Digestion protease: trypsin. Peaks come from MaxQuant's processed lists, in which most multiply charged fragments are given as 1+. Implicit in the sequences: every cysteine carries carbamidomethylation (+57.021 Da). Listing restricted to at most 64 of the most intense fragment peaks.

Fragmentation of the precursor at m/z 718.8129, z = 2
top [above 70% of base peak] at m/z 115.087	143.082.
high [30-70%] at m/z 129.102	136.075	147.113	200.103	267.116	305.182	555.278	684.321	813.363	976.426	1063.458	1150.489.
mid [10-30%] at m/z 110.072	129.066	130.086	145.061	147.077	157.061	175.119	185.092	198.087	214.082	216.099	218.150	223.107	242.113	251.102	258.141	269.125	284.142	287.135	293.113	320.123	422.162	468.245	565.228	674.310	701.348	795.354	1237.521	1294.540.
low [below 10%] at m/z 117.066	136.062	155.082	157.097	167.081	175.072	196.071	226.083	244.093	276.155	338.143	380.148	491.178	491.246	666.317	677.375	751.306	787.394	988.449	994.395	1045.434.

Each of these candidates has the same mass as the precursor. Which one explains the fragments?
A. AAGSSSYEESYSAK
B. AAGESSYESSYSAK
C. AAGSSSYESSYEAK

Answer: A (AAGSSSYEESYSAK).

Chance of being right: 99%
Matched peaks: 143.082 b2, 115.087 a2, 813.363 y7, 976.426 y8, 1063.458 y9, 305.182 y3, 684.321 y6, 555.278 y5, 200.103 b3, 1150.489 y10, 129.102 y1-H2O, 147.113 y1, 136.075 immonium Y, 1294.540 y12, 468.245 y4, 129.066 int AG, 145.061 int GS, 130.086 y1-NH3, 218.150 y2, 795.354 y7-H2O, 287.135 b4, 251.102 int SY, 198.087 int AGS-H2O, 269.125 b4-H2O, 157.061 int SS-H2O, 1237.521 y11, 223.107 int SY-CO, 216.099 int AGS, 293.113 int YE, 147.077 int SS-CO, 117.066 int GS-CO, 380.148 int SYE, 175.072 int SS